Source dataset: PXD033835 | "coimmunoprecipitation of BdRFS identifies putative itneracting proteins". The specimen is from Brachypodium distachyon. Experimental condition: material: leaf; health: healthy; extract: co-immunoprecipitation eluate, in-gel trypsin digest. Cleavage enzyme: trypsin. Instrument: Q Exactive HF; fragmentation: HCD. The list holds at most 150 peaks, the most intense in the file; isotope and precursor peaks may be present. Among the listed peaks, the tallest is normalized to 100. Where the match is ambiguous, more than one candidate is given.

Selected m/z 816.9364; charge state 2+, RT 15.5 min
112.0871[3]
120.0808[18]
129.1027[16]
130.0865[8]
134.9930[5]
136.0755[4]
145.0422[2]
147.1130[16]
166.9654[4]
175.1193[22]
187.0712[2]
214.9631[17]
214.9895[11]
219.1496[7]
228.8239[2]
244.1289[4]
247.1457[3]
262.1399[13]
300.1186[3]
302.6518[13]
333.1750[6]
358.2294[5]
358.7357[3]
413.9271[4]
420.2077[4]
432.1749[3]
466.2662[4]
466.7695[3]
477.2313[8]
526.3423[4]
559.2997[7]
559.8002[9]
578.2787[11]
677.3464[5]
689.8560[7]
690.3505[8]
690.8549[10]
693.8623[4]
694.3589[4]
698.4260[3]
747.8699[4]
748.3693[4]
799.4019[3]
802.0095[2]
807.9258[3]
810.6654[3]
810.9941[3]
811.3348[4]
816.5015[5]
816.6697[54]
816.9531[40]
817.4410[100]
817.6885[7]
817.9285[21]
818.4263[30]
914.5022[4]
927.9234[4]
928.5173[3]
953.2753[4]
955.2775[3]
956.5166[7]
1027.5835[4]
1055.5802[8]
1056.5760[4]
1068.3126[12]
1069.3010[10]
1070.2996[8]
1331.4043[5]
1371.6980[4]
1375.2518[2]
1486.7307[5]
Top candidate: FVPRDELVVTGSADK
ID confidence: near certain
Formula: C72H117N19O24 | Calculated monoisotopic mass: 1631.8519 Da | Precursor mass error: +3.9 ppm | Matched intensity: 24% | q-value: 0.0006 | Observed mass: 1631.858 Da
Peak labels:
120.0808  Imm-F
147.1130  y1
129.1027  y1-H2O
262.1399  y2
578.2787  y6
477.2313  y5
1055.5802  b9
130.0865  y1-NH3
956.5166  b8
219.1496  a2
333.1750  y3
677.3464  y7
1486.7307  b14
694.3589  y13(2+) isotope
420.2077  y4
244.1289  y2-H2O
1056.5760  b9 isotope
693.8623  y13(2+)
112.0871  Imm-R-NH3
247.1457  b2
807.9258  prec-H2O(2+)
928.5173  a8